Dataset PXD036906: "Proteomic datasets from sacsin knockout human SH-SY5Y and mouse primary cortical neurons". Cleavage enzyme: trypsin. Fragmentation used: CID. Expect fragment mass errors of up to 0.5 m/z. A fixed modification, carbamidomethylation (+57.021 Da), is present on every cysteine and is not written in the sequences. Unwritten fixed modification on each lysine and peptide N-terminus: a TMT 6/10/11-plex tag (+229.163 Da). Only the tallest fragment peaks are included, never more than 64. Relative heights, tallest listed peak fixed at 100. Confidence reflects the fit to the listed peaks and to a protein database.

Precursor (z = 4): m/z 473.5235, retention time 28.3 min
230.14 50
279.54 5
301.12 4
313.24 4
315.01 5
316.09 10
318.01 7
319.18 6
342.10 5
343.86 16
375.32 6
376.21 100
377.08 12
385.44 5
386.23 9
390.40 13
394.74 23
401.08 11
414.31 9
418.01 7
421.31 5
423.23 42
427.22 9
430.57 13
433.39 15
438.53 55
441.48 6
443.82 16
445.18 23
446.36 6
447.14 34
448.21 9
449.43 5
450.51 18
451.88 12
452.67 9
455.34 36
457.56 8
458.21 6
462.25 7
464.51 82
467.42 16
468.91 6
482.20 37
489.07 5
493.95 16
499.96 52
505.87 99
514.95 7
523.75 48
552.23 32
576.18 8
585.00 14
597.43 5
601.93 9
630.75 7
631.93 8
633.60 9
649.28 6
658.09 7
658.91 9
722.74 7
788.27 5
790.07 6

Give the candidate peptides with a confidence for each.
VADSSKGPDEAK 0.98

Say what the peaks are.
376.21 y1 | 377.08 y1 M+1 | 394.74 y5^2 | 423.23 y6^2 | 447.14 y2 | 448.21 y2 M+1 | 523.75 b6^2 | 552.23 b7^2 | 576.18 y3 | 601.93 y7^2

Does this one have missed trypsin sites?
Number missed: 1, directly after K6.

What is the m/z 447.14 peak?
That's y2 at m/z 447.14, in other words the last 2 residues (AK), charge 1+.